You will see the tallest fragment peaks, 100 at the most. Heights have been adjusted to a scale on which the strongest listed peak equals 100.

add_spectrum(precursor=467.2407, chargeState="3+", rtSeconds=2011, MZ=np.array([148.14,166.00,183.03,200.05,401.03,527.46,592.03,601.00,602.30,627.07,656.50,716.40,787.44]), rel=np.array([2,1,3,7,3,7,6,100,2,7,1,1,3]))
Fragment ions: 148.14 is y1, 601.00 is y11^2, 401.03 is y11^3, 200.05 is b2, 627.07 is b12^2, 592.03 is y11-H2O^2, 183.03 is b2-NH3
Hits:
#1 AQPVSKPKESAEE [uncertain]

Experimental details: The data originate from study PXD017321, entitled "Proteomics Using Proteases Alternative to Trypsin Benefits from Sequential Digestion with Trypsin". Taxonomy: Schizosaccharomyces pombe OY26. Sample details: strain: oy26; material: whole cell lysate; extract: in-gel digest with GluC. Proteins were cut into peptides with Glu-C. MS instrument: LTQ Orbitrap Elite | fragmentation: CID. Low-resolution MS/MS; allow 0.5 m/z on fragment masses.